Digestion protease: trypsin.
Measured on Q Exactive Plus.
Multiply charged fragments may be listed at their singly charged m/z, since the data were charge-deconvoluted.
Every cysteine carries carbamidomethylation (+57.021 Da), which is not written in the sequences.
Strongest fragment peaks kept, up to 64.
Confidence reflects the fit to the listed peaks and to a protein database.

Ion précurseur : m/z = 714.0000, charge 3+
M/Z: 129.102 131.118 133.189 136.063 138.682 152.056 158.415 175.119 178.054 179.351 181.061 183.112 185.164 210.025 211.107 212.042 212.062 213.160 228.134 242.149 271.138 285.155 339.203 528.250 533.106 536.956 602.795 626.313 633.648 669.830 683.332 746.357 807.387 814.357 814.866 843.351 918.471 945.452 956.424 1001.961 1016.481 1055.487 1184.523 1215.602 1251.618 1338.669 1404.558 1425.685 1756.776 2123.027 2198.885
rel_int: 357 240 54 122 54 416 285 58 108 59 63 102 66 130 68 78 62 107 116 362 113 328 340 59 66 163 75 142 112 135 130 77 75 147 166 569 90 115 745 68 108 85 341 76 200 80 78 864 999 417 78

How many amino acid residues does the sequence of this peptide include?
The peptide is 18 residues long.

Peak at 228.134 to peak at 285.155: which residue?
Here the gap is 57.021, a match for glycine (G) with its residue mass of 57.021.

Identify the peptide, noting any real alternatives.
  LNGVECESPVVICNEQHR (0.99)

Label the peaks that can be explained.
175.119 (y1+), 211.107 (b2-NH3+), 228.134 (b2+), 271.138 (int. NGV), 285.155 (b3+), 528.250 (y8++), 626.313 (y10++), 669.830 (y11++), 683.332 (y5+), 814.357 (y13++), 814.866 (y13++ isotope), 843.351 (y6+), 956.424 (y7+), 1055.487 (y8+), 1251.618 (y10+), 1338.669 (y11+), 1756.776 (y14+)

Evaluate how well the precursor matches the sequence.
The expected m/z is 714.0019, making the error -2.6 ppm.

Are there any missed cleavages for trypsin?
None.

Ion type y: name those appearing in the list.
y1, y5, y6, y7, y8, y10, y11, y13 and y14.

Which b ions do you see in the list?
b2 and b3.